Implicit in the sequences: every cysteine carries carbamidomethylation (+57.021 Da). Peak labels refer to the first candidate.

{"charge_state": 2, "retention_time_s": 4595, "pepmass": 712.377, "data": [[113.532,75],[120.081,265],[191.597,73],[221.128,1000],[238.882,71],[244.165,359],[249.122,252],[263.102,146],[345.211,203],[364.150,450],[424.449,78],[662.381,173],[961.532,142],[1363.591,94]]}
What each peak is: 120.081 (imm F) | 221.128 (a2) | 244.165 (y2) | 249.122 (b2) | 263.102 (int FD) | 345.211 (y3) | 364.150 (b3) | 662.381 (y6) | 961.532 (y9)
Candidates:
1. TFDVAEVGIFTPK | 99%
Chemical formula: C67H102N14O20
Calculated monoisotopic mass: 1422.7395 Da
Species: Streptococcus pneumoniae
Order taken from the database: T1-F2, A5-V7, G8-F10, P12-K13

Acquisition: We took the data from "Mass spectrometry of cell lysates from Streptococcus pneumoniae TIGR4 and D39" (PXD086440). The study covers Streptococcus pneumoniae TIGR4 and Streptococcus pneumoniae D39. Digestion was done with trypsin. For these measurements the instrument was Q Exactive HF.